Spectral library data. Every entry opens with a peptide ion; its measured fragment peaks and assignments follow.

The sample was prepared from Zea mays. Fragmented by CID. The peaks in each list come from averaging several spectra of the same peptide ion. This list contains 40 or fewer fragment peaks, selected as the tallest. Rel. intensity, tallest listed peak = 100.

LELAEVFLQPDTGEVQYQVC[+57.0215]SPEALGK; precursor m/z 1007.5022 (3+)
* 556.290:17 (b5)
* 599.259:9 (int(PDTGEV))
* 614.341:27 (y6)
* 626.296:18 (y11^2)
* 655.357:53 (b6)
* 690.326:13 (y12^2)
* 701.372:33 (y7)
* 728.318:10
* 739.858:9 (y13^2)
* 802.423:42 (b7)
* 855.374:9
* 861.401:69 (y8)
* 890.378:11
* 915.506:53 (b8)
* 932.531:11
* 960.469:38 (y9)
* 980.945:11 (y18-NH3^2)
* 989.452:100 (y18^2)
* 1019.441:11
* 1043.563:93 (b9)
* 1044.973:8 (y19-NH3^2)
* 1053.480:25 (y19^2)
* 1081.034:10
* 1088.526:22 (y10)
* 1110.524:12
* 1117.504:11
* 1184.056:17
* 1251.588:13 (y11)
Probability: 0.99

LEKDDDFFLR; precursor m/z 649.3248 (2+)
* 215.134:6 (a2)
* 240.130:8
* 243.128:6 (b2)
* 244.126:3 (int(KD))
* 288.197:5 (y2)
* 371.221:3 (b3)
* 435.266:8 (y3)
* 474.175:4 (int(KDDD))
* 486.247:9 (b4)
* 500.276:2
* 519.740:15 (y8-NH3^2)
* 528.253:100 (y8^2)
* 557.291:4
* 582.331:29 (y4)
* 583.768:25 (y9-H2O^2)
* 585.208:3
* 592.772:44 (y9^2)
* 597.766:3
* 598.266:5
* 601.270:5 (b5)
* 603.215:3
* 631.305:7
* 631.802:8
* 640.310:9 (p-H2O^2)
* 697.355:24 (y5)
* 716.302:8 (b6)
* 727.398:4
* 812.382:36 (y6)
* 814.423:6
* 863.366:4 (b7)
* 881.386:3
* 909.399:2 (y7-H2O)
* 927.407:98 (y7)
* 1000.492:5
* 1010.440:3 (b8)
* 1037.492:3 (y8-H2O)
* 1038.484:6 (y8-NH3)
* 1055.500:50 (y8)
* 1071.526:6
* 1184.543:10 (y9)
Probability: 0.99

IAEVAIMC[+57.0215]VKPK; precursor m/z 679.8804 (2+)
* 185.126:9 (b2)
* 201.083:6 (int(AE))
* 286.172:5 (a3)
* 314.164:30 (b3)
* 341.215:4
* 371.170:5
* 371.188:10 (int(AEVA))
* 372.257:14 (y3)
* 385.237:9 (a4)
* 388.194:5 (int(C[+57.0215]VK))
* 391.140:6 (int(MC[+57.0215]V))
* 413.233:14 (b4)
* 414.220:4
* 457.274:5
* 473.759:5 (y8^2)
* 476.194:6 (int(AIMC[+57.0215]))
* 484.270:23 (b5)
* 519.230:4 (int(MC[+57.0215]VK))
* 520.231:7
* 523.291:10 (y9^2)
* 544.269:6
* 587.811:17 (y10^2)
* 597.351:10 (b6)
* 623.323:13 (y11^2)
* 623.828:17 (y11^2 isotope)
* 630.305:4
* 631.349:18 (y5)
* 632.317:5
* 647.333:4
* 674.322:5
* 762.390:60 (y6)
* 802.417:5
* 875.470:62 (y7)
* 946.509:100 (y8)
* 1045.578:26 (y9)
* 1174.621:11 (y10)
* 1175.604:6
* 1176.635:4
* 1245.647:8 (y11)
* 1246.625:5
Probability: 0.99

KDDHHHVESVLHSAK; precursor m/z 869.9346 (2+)
* 305.175:18 (y3)
* 359.150:19 (b3)
* 442.232:28 (y4)
* 496.208:29 (b4)
* 555.315:21 (y5)
* 615.262:8
* 633.264:38 (b5)
* 690.849:48 (y12^2)
* 717.835:18 (b12^2)
* 741.413:17 (y7)
* 748.360:49 (y13^2)
* 752.347:14 (b13-H2O^2)
* 761.351:22 (b13^2)
* 770.323:28 (b6)
* 787.863:21 (b14-H2O^2)
* 796.869:33 (b14^2)
* 805.878:37 (y14^2)
* 851.909:8
* 860.916:100 (p-H2O^2)
* 969.521:21 (y9)
* 998.430:15 (b8)
* 1106.580:26 (y10)
* 1184.528:9 (b10)
* 1244.639:9
* 1297.613:13 (b11)
Probability: 0.99